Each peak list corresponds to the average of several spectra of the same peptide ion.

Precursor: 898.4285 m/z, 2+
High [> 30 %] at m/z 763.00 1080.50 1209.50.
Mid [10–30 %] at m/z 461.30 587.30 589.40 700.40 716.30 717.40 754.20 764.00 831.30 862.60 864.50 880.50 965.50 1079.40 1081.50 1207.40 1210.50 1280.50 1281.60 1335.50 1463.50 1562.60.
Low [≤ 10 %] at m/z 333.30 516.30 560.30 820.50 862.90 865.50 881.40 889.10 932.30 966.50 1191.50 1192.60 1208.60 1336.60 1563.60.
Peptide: VGDPFAEDTFQGAQVSK
ID confidence: secure
Next best: -
Modified residues: none | Chemical formula: C79H118N20O28 | Theoretical neutral mass: 1794.8424 Da | Species: Schizosaccharomyces pombe | Stretches of unproven order: V1-G2, P4-F5, G12-A13, S16-K17
Marked peaks: 333.30 y(3) +VSK, 461.30 y(4) +Q, 589.40 y(6) +GA, 864.50 y(8) +FQ, 965.50 y(9) +T, 1080.50 y(10) +D, 1209.50 y(11) +E, 1280.50 y(12) +A, 763.00 y(14) 2+ +PF, 820.50 y(15) 2+ +D, 516.30 b(5), 587.30 b(6) +A, 716.30 b(7) +E, 831.30 b(8) +D, 932.30 b(9) +T, 1079.40 b(10) +F, 1207.40 b(11) +Q, 1335.50 b(13) +GA, 1463.50 b(14) +Q, 1562.60 b(15) +V, 700.40 y(7)-NH3, 1191.50 y(11)-H2O, 865.50 y(8) iso1, 966.50 y(9) iso1, 1081.50 y(10) iso1, 1208.60 b(11) iso1, 1210.50 y(11) iso1, 1281.60 y(12) iso1, 1336.60 b(13) iso1, 1563.60 b(15) iso1

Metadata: In terms of species, the sample is from Schizosaccharomyces pombe. Which fragmentation method? CID. The fragment scans are low resolution (about ±0.5 m/z).